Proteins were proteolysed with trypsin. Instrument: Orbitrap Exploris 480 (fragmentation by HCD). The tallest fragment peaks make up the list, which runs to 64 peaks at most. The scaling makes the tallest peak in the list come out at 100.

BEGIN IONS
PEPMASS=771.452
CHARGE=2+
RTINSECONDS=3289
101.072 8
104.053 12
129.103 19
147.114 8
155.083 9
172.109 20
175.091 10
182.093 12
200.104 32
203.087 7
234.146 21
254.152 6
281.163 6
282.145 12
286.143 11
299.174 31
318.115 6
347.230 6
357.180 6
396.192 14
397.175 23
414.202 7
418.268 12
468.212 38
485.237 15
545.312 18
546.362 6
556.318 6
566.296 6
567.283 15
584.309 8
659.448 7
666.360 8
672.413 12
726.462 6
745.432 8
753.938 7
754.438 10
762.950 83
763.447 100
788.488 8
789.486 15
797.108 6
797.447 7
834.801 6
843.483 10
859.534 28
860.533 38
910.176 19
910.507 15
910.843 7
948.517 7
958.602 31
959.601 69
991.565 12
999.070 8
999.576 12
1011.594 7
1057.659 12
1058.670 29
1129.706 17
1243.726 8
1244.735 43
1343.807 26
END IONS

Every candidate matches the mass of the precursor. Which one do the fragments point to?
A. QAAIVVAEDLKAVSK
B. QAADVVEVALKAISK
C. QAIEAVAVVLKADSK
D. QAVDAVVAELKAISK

D fits best. For the b and y ions, the match counts are 3 for A, 11 for B, 4 for C and 16 for D.

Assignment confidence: very strong
Identified fragments:
mz,ion
763.447,precursor-NH3 2+ isotope
762.950,precursor-NH3 2+
468.212,b5-NH3
200.104,b2
958.602,y9
299.174,b3
859.534,y8
397.175,b4-NH3
234.146,y2
172.109,a2
129.103,y1-H2O
567.283,b6-NH3
485.237,b5
396.192,b4-H2O
418.268,y4
282.145,b3-NH3
1057.659,y10
182.093,b2-H2O
286.143,int AVD
584.309,b6
1243.726,y12
101.072,a1
147.114,y1
666.360,b7-NH3
788.488,y7
414.202,b4
659.448,y6
281.163,b3-H2O
546.362,y5
357.180,int AVDA
347.230,y3
566.296,b6-H2O